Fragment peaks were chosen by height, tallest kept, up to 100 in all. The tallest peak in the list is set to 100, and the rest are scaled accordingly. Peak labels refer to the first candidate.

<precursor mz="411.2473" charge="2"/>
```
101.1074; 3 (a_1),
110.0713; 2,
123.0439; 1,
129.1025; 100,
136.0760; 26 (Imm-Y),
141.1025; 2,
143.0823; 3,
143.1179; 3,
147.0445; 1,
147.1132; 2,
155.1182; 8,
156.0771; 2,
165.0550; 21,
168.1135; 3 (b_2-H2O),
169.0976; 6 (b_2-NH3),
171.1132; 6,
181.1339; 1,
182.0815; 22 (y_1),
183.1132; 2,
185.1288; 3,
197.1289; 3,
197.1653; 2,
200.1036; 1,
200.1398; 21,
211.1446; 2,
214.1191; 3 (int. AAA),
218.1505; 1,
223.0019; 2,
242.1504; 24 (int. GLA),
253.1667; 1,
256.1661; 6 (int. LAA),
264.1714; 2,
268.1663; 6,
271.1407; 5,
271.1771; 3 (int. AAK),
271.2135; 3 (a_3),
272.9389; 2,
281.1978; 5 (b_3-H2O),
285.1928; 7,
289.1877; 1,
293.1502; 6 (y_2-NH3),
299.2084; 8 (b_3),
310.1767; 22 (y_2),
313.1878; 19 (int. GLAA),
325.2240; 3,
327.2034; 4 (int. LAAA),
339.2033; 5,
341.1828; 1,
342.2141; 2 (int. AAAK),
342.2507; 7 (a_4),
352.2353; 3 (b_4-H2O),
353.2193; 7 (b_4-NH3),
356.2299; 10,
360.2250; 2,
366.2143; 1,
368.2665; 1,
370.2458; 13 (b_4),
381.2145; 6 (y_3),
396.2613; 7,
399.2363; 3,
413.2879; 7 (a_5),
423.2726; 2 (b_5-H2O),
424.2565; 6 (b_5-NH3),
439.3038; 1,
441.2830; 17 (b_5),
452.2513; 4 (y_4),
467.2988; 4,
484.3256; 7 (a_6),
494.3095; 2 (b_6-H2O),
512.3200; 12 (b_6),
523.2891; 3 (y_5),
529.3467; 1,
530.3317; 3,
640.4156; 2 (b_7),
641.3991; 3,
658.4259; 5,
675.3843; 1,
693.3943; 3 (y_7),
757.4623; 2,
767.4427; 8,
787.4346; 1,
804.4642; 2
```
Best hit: KGLAAAKY (confident)
Precursor error: -0.8 ppm | Share of listed intensity explained: 49% | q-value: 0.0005 | From protein: Complex I-B14.7 (nduf-11, Q17512) | Precursor neutral mass: 820.480 Da | Residues whose order the peaks leave open: G2-L3

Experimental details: Derived from Caenorhabditis elegans. Conditions of this sample: strain: syp-4::ha(ie29); gfp::cosa-1(meIs8); genotype: HA-tagged SYP-4, GFP-tagged COSA-1; material: meiotic nuclei from germline; time: young adult (48 hours after L1); medium: peptone-enriched nematode growth medium with E. coli OP50; treatment: bait: anti-HA antibody (SYP-4::HA); extract: anti-HA immunoprecipitation, in-gel digestion. Proteins were subjected to digestion with chymotrypsin.